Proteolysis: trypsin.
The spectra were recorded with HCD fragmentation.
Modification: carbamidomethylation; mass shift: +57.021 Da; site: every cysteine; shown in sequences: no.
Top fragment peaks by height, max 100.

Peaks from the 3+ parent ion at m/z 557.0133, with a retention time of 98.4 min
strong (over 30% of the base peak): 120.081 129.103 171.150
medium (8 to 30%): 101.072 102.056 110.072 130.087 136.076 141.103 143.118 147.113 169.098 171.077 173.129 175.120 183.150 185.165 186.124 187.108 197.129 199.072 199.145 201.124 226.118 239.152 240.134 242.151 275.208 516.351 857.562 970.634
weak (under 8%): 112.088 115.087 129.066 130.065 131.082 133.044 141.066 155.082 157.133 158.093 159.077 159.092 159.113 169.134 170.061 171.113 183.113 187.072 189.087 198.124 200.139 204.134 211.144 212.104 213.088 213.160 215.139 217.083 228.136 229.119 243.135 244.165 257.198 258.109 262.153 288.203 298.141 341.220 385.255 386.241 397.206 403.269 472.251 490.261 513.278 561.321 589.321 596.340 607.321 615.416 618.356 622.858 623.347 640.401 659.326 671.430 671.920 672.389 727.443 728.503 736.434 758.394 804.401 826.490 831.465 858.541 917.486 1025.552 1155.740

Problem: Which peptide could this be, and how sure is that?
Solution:
* VVESVGKIEIVLQKK, 99%

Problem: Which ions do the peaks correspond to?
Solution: 129.103 y1-18; 171.150 a2; 130.087 y1-17; 199.145 b2; 147.113 y1; 275.208 y2; 970.634 y8; 102.056 E immonium; 101.072 Q immonium; 516.351 y4; 728.503 y6; 386.241 y3-17; 615.416 y5; 385.255 y3-18; 1155.740 y10; 671.430 y12^2+; 341.220 int(VLQ); 727.443 y13-17^2+; 397.206 b4-18; 257.198 y2-18; 403.269 y3

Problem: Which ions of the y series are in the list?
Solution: y1, y2, y3, y4, y5, y6, y8, y10 and y12.